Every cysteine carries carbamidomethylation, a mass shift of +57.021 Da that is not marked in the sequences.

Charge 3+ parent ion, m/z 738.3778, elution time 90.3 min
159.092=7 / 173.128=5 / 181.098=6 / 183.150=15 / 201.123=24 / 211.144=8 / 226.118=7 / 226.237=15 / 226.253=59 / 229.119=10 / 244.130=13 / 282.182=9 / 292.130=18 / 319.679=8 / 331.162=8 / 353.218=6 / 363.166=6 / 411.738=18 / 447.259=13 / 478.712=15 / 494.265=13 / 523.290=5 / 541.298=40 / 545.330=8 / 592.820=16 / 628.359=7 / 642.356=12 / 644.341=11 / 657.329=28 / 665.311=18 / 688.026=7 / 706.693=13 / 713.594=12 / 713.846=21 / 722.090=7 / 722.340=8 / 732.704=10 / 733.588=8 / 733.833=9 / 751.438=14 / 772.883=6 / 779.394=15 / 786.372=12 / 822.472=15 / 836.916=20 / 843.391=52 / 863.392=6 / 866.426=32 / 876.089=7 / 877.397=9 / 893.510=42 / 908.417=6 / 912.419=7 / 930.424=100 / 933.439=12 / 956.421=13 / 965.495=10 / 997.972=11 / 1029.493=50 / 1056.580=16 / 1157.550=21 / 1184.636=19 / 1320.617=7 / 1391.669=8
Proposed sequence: DKSPLPIAAYQVSGEYSM(+15.99)IK
Posterior probability: 99%
Could also be: none in contention
Mods: oxidation on M18; Error: +1.4 ppm; Matched intensity: 67%; Backbone bonds with an ion: 14 of 19; Order not fixed by the main ion series: D1-K2, P4-L5, S17-K20
Assignments:
- 494.265: y4
- 657.329: y5
- 786.372: y6
- 843.391: y7
- 930.424: y8
- 1029.493: y9
- 1157.550: y10
- 1320.617: y11
- 836.916: y15++
- 244.130: b2
- 331.162: b3
- 541.298: b5
- 319.679: b6++
- 751.438: b7
- 822.472: b8
- 411.738: b8++
- 893.510: b9
- 447.259: b9++
- 1056.580: b10
- 1184.636: b11
- 592.820: b11++
- 642.356: b12++
- 866.426: y8-CH4SO
- 912.419: y8-H2O
- 965.495: y9-CH4SO
- 779.394: y14-H2O++
- 226.118: b2-H2O
- 523.290: b5-H2O
- 732.704: prec-NH3+++
- 183.150: internal-PL-CO
- 211.144: internal-PL
- 282.182: internal-PIA
- 292.130: internal-YQ
- 353.218: internal-PIAA
- 363.166: internal-AYQ
- 644.341: internal-PIAAYQ

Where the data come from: Sample species: Arabidopsis thaliana. Experimental condition: strain: Col-0; genotype: wild type; material: shoot; treatment: abscisic acid (ABA); dose: 50 µM; time: 90 min; extract: phosphopeptide enrichment (HAMMOC). Protease: trypsin. Run on Q Exactive, fragmented with HCD.